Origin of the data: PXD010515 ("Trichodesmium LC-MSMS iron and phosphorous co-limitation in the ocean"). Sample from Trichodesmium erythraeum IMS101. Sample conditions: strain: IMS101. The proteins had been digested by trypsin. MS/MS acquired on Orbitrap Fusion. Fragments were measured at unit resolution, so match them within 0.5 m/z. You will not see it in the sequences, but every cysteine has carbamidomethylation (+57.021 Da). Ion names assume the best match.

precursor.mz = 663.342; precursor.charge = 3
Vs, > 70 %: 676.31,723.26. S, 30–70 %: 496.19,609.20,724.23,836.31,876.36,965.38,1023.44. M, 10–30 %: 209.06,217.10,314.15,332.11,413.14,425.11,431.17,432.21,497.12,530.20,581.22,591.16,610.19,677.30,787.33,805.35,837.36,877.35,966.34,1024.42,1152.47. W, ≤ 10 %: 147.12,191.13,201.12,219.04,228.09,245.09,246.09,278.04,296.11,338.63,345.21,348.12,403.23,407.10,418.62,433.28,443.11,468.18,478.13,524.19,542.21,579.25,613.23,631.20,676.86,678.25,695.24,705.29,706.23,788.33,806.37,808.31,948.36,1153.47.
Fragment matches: 147.12 -> y1 | 345.21 -> y3 | 432.21 -> y4 | 217.10 -> y4^2 | 579.25 -> y5 | 676.31 -> y6 | 338.63 -> y6^2 | 805.35 -> y7 | 403.23 -> y7^2 | 876.36 -> y8 | 1023.44 -> y9 | 1152.47 -> y10 | 209.06 -> b2 | 296.11 -> b3 | 425.11 -> b4 | 496.19 -> b5 | 609.20 -> b6 | 723.26 -> b7 | 836.31 -> b8 | 418.62 -> b8^2 | 965.38 -> b9 | 228.09 -> y2-18 | 787.33 -> y7-18 | 278.04 -> b3-18 | 407.10 -> b4-18 | 478.13 -> b5-18 | 591.16 -> b6-18 | 948.36 -> b9-17 | 468.18 -> a5 | 581.22 -> a6 | 695.24 -> a7 | 808.31 -> a8 | 705.29 -> b13^2 or b7-18 | 433.28 -> y4+i | 497.12 -> b5+i | 610.19 -> b6+i | 724.23 -> b7+i | 806.37 -> y7+i | 837.36 -> b8+i | 877.35 -> y8+i | 966.34 -> b9+i | 1024.42 -> y9+i | 1153.47 -> y10+i
ID: AHSEAINLEFAEPFSVVK
P(correct): 0.99
Modifications: none; Monoisotopic mass: 1987.0051 Da; Explained intensity: 80%; Bond coverage: 15 of 17; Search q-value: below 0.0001; Protein: Aspartate-semialdehyde dehydrogenase (asd, Q118P3); Location: 242-259; Precursor neutral mass: 1987.004 Da; Residues the ladder does not order: A1-H2